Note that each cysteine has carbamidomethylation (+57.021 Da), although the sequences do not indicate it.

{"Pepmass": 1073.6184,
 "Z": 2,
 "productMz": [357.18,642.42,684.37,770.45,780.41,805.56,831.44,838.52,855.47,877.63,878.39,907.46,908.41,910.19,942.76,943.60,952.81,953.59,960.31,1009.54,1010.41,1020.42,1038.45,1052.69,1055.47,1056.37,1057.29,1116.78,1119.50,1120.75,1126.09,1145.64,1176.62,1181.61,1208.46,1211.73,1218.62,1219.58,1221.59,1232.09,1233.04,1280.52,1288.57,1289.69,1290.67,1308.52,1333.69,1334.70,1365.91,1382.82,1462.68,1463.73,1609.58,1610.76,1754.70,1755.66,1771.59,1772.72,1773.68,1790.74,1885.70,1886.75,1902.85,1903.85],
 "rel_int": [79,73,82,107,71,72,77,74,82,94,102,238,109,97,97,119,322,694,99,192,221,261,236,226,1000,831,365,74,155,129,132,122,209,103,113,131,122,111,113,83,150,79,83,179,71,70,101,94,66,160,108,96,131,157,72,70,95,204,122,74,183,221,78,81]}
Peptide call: QLPVVFEDVVLHQATILPK
Confidence in the match: 99%
Mods: none | Precursor mass error: +1.2 ppm | Bond coverage: 12 of 18 | Source protein: Fatty acid synthase (FASN, P49327) | Organism: Homo sapiens | Measured neutral mass: 2145.222 Da | Order taken from the database: Q1-L2, P3-V5, A14-I16, P18-K19
Assigned peaks: y_3 at 357.18, y_6 at 642.42, y_7 at 770.45, y_8 at 907.46, y_9 at 1020.42, y_10 at 1119.50, y_11 at 1218.62, y_12 at 1333.69, y_13 at 1462.68, y_14 at 1609.58, y_14 2+ at 805.56, y_17 2+ at 952.81, b_6 at 684.37, b_17 at 1902.85, y_16-NH3 at 1790.74, b_8-H2O at 910.19, b_9-NH3 at 1010.41, b_11-H2O at 1221.59, b_16-NH3 at 1772.72, y_18 2+ or b_9-H2O at 1009.54, y_8 M+1 at 908.41, y_11 M+1 at 1219.58, y_12 M+1 at 1334.70, y_13 M+1 at 1463.73, y_14 M+1 at 1610.76, b_16-NH3 M+1 at 1773.68, b_17 M+1 at 1903.85

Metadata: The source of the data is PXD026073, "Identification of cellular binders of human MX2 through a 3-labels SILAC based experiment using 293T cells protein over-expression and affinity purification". In terms of species, the sample is from Homo sapiens. Sample conditions: strain: 293T; material: cell lysate; extract: streptavidin affinity purification. enzyme=trypsin. Note that the instrument was LTQ Orbitrap Velos. The fragment scans are low resolution (about ±0.5 m/z).